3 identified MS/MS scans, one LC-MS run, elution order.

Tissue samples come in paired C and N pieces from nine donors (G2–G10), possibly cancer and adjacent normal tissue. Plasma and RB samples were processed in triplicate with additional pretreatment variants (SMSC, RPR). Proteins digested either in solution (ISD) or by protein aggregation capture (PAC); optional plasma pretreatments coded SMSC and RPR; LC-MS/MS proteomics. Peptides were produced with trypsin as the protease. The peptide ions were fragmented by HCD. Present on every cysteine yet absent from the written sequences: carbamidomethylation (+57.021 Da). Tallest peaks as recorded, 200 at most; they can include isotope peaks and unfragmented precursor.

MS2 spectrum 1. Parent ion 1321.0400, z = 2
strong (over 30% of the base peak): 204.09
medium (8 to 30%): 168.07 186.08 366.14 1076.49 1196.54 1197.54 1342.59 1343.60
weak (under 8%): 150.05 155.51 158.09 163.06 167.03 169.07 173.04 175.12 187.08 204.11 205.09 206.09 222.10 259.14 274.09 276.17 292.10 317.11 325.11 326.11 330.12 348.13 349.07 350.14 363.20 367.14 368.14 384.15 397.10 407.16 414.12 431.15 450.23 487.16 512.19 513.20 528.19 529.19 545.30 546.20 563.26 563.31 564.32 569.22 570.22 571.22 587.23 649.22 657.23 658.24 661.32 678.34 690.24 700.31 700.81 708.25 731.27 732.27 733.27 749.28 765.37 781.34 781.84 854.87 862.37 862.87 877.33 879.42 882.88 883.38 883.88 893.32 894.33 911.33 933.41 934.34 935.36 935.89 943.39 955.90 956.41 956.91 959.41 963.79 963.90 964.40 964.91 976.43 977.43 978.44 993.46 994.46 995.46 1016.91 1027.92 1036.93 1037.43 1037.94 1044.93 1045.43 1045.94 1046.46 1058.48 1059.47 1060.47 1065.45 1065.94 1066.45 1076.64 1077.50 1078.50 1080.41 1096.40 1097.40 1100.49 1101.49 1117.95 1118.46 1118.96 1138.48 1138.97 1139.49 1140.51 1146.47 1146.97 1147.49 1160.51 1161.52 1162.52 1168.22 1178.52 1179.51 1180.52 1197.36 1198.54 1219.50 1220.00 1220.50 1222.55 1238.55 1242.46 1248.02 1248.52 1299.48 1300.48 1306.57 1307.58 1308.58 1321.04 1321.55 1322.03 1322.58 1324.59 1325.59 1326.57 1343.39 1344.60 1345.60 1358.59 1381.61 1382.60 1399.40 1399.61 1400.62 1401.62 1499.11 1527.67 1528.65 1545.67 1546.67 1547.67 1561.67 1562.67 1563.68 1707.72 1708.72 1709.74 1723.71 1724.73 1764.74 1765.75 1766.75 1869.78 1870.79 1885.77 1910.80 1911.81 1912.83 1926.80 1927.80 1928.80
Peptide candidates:
1. N[+1647.6132]NSDISSTR (confidence 90%)
Elemental formula: C101H169N19O62
Calculated mass: 2640.0655 Da
Bonds covered: 3 of 8
Measured neutral mass: 2640.065 Da
Identified fragments: HexNAc-2H2O oxonium at 168.07, HexNAc-2H2O oxonium M+1 at 169.07, y1 at 175.12, HexNAc-H2O oxonium at 186.08, HexNAc-H2O oxonium M+1 at 187.08, HexNAc oxonium at 204.09, HexNAc oxonium M+1 at 205.09, NSD internal at 317.11, HexHexNAc oxonium at 366.14, HexHexNAc oxonium M+1 at 367.14, HexHexNAc oxonium M+2 at 368.14, y4 at 450.23, HexHexNAcFuc oxonium at 512.19, HexHexNAcFuc oxonium M+1 at 513.20, Hex2HexNAc oxonium at 528.19, Hex2HexNAc oxonium M+1 at 529.19, y5 at 563.31, y5 M+1 at 564.32, Y2^2+ at 700.31, Y2^2+ M+1 at 700.81, Y0 at 993.46, Y0 M+1 at 994.46, Y0 M+2 at 995.46, Y1 at 1196.54, Y1 M+1 at 1197.54, Y1 M+2 at 1198.54, precursor^2+ at 1321.04, Y1+Fuc at 1342.59, Y1+Fuc M+1 at 1343.60, Y1+Fuc M+2 at 1344.60, Y1+Fuc M+3 at 1345.60, Y2 at 1399.61, Y2 M+1 at 1400.62, Y2 M+2 at 1401.62, Y2+Fuc at 1545.67, Y2+Fuc M+1 at 1546.67, Y2+Fuc M+2 at 1547.67, Y3 at 1561.67, Y3 M+1 at 1562.67, Y3 M+2 at 1563.68, Y4 at 1723.71

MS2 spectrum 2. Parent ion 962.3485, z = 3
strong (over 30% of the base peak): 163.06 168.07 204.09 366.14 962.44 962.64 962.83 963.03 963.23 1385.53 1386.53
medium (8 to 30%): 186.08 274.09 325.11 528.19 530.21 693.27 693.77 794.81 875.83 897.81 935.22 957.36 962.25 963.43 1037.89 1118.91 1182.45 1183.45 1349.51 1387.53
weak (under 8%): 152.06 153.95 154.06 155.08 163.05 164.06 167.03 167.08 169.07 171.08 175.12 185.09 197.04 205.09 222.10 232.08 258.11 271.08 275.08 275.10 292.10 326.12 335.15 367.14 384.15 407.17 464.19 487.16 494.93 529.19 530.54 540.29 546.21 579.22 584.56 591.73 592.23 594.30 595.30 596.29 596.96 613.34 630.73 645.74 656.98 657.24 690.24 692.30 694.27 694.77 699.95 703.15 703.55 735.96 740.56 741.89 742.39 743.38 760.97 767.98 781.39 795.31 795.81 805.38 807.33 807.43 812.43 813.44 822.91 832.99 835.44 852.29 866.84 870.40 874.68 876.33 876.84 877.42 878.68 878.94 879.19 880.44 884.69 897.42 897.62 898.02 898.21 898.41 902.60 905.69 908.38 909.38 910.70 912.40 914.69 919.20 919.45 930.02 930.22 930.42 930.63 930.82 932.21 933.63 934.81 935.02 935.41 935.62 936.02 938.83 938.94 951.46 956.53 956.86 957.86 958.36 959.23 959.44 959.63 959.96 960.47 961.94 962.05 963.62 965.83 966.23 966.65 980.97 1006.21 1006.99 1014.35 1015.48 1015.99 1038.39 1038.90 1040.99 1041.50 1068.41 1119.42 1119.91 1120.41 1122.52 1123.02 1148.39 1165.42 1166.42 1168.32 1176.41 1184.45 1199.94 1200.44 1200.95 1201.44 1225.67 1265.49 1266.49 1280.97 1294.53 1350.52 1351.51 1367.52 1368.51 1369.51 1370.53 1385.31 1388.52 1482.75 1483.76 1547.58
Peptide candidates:
1. NCTDIDECR plus an N-glycan near 1703 Da; its composition is open (confidence 90%)
Measured neutral mass: 2884.024 Da
Identified fragments: HexNAc-2H2O oxonium at 168.07, HexNAc-2H2O oxonium M+1 at 169.07, y1 at 175.12, HexNAc-H2O oxonium at 186.08, HexNAc oxonium at 204.09, HexNAc oxonium M+1 at 205.09, b2 at 275.08, y2 at 335.15, HexHexNAc oxonium at 366.14, HexHexNAc oxonium M+1 at 367.14, y3 at 464.19, Hex2HexNAc oxonium at 528.19, Hex2HexNAc oxonium M+1 at 529.19, Y2^3+ at 530.21, Y2^3+ M+1 at 530.54, y4 at 579.22, Y0^2+ at 591.73, Y0^2+ M+1 at 592.23, y5 at 692.30, Y1^2+ at 693.27, Y1^2+ M+1 at 693.77, Y1^2+ M+2 at 694.27, Y1^2+ M+3 at 694.77, Y2^2+ at 794.81, Y2^2+ M+1 at 795.31, Y2^2+ M+2 at 795.81, y6 at 807.33, Y3^2+ at 875.83, Y3^2+ M+1 at 876.33, Y3^2+ M+2 at 876.84, y7 at 908.38, y7 M+1 at 909.38, Y4^2+ at 956.86, Y4^2+ M+1 at 957.36, Y4^2+ M+2 at 957.86, Y4^2+ M+3 at 958.36, Y5^2+ at 1037.89, Y5^2+ M+1 at 1038.39, Y5^2+ M+2 at 1038.90, y8 at 1068.41, Y0 at 1182.45, Y0 M+1 at 1183.45, Y0 M+2 at 1184.45, Y1 at 1385.53, Y1 M+1 at 1386.53, Y1 M+2 at 1387.53, Y1 M+3 at 1388.52

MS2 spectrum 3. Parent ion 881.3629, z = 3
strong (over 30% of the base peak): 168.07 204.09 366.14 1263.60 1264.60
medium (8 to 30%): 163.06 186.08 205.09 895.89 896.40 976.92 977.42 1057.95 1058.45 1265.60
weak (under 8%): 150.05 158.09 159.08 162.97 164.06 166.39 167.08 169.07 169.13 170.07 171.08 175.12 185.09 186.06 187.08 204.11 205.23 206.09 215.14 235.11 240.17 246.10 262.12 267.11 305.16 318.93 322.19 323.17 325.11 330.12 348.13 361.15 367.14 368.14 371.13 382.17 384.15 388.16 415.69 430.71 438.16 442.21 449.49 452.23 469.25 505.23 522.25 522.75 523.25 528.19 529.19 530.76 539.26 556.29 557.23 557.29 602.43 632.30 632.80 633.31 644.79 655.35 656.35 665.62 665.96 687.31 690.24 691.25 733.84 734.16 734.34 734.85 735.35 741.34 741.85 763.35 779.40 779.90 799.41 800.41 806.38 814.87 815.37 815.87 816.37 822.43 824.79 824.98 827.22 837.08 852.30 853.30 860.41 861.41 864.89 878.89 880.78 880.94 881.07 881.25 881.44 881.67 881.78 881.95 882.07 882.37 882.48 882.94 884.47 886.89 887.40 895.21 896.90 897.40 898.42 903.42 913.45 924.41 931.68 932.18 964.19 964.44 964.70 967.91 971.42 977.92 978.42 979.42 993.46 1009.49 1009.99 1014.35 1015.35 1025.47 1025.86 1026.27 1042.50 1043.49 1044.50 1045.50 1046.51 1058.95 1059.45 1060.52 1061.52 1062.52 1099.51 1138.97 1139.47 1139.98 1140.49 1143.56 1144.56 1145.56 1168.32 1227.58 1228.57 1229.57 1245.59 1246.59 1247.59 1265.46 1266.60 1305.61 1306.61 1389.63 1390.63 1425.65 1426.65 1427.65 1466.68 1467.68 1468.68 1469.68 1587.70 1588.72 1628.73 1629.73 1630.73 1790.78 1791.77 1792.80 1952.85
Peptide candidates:
1. FN[+1581.5551]GSVSFFR (confidence 90%)
Elemental formula: C110H168N16O58
Calculated mass: 2641.0688 Da
Bonds covered: 3 of 8
Measured neutral mass: 2641.067 Da
Identified fragments: HexNAc-2H2O oxonium at 168.07, HexNAc-2H2O oxonium M+1 at 169.07, y1 at 175.12, HexNAc-H2O oxonium at 186.08, HexNAc-H2O oxonium M+1 at 187.08, HexNAc oxonium at 204.09, HexNAc oxonium M+1 at 205.09, HexNAc oxonium M+2 at 206.09, SF internal at 235.11, HexHexNAc oxonium at 366.14, HexHexNAc oxonium M+1 at 367.14, HexHexNAc oxonium M+2 at 368.14, Hex2HexNAc oxonium at 528.19, Hex2HexNAc oxonium M+1 at 529.19, y4 at 556.29, y4 M+1 at 557.29, Y1^2+ at 632.30, Y1^2+ M+1 at 632.80, Y1^2+ M+2 at 633.31, Y2^2+ at 733.84, Y2^2+ M+1 at 734.34, Y2^2+ M+2 at 734.85, Y2^2+ M+3 at 735.35, y7 at 799.41, y7 M+1 at 800.41, Y3^2+ at 814.87, Y3^2+ M+1 at 815.37, Y3^2+ M+2 at 815.87, Y3^2+ M+3 at 816.37, Y4^2+ at 895.89, Y4^2+ M+1 at 896.40, Y4^2+ M+2 at 896.90, Y4^2+ M+3 at 897.40, Y5^2+ at 976.92, Y5^2+ M+1 at 977.42, Y5^2+ M+2 at 977.92, Y5^2+ M+3 at 978.42, Y0 at 1060.52, Y0 M+1 at 1061.52, Y0 M+2 at 1062.52, Y1 at 1263.60, Y1 M+1 at 1264.60, Y1 M+2 at 1265.60, Y1 M+3 at 1266.60, Y2 at 1466.68, Y2 M+1 at 1467.68, Y2 M+2 at 1468.68, Y2 M+3 at 1469.68, Y3 at 1628.73, Y3 M+1 at 1629.73, Y3 M+2 at 1630.73, Y4 at 1790.78, Y4 M+1 at 1791.77